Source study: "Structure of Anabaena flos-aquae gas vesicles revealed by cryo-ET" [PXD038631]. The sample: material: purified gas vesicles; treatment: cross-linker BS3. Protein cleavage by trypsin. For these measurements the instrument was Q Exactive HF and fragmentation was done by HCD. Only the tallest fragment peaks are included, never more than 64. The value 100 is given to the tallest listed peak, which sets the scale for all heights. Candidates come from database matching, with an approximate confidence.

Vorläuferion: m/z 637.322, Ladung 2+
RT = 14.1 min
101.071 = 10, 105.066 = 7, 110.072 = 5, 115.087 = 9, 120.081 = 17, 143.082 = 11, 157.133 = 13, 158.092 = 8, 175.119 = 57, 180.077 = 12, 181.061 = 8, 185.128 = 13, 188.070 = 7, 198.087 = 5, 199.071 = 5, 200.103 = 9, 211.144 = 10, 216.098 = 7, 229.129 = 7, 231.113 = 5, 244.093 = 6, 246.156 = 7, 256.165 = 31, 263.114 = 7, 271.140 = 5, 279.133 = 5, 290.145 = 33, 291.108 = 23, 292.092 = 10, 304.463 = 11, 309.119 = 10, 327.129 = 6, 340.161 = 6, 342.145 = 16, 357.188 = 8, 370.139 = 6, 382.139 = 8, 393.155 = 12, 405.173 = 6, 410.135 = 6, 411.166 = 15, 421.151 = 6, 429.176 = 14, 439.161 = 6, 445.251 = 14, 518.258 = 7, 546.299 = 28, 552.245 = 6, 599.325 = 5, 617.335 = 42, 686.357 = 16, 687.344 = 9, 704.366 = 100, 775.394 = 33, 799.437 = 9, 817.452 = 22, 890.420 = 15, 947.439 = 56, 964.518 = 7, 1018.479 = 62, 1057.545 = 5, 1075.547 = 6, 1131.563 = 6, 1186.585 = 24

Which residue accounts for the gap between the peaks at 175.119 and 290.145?
gap=115.026; residue=aspartate (D); residue mass=115.027

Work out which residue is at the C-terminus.
R (arginine).

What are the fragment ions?
a2+: 115.087
b2+: 143.082
int(AI-CO): 157.133
y1-NH3+: 158.092
y1+: 175.119
int(AI): 185.128
int(AGD): 244.093
b3+: 256.165
y2+: 290.145
y3+: 405.173
y4+: 518.258
y7+: 775.394
y8+: 890.420
y9+: 947.439
y10+: 1018.479
y11+: 1131.563

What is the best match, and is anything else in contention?
1. AAIAGDASVLDDR (99%)

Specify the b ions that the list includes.
b2 and b3.

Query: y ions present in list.
y1, y2, y3, y4, y7, y8, y9, y10 and y11.